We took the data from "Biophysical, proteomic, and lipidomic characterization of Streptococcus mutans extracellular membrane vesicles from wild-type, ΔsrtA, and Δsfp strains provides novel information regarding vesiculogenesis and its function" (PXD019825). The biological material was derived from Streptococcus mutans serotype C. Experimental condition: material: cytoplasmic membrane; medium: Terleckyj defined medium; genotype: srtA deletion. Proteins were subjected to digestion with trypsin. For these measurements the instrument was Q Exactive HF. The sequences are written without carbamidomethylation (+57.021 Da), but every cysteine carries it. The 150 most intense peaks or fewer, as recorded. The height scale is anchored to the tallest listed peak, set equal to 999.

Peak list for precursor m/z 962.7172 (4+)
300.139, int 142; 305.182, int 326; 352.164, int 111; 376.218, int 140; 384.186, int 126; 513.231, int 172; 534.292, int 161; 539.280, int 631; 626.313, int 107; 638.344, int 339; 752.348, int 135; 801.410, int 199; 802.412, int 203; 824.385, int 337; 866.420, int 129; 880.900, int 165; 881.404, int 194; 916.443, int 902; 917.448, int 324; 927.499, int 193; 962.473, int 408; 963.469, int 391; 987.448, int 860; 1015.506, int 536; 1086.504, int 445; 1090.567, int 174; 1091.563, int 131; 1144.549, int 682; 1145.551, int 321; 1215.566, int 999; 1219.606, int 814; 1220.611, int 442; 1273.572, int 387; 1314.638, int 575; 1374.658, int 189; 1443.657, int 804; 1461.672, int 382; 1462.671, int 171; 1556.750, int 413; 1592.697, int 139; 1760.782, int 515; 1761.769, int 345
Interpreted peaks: 916.443: y8, 1219.606: b10, 1443.657: y13-H2O, 1144.549: y10, 539.280: y5, 1015.506: y9, 1760.782: y16, 1220.611: b10 isotope, 1273.572: y11, 1461.672: y13, 638.344: y6, 305.182: y3, 917.448: y8 isotope, 1145.551: y10 isotope, 802.412: y7 isotope, 801.410: y7, 881.404: y16^2+ isotope, 927.499: b8, 1374.658: y12, 1090.567: b9, 513.231: int. PASGAE, 1462.671: y13 isotope, 880.900: y16^2+, 534.292: int. KIYE, 376.218: y4, 1592.697: y14, 1091.563: b9 isotope, 866.420: b16^2+, 384.186: int. PASGA
Best match: LSENEIKIYEPASGAELGSVPAMSTEEVDYVYASAK
Conf.: fairly high
Mods: none; Calculated monoisotopic mass: 3846.8397 Da; Error: -0.0 ppm; Matched intensity: 65%; Bond coverage: 17 of 35; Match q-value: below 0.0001; Species: Streptococcus mutans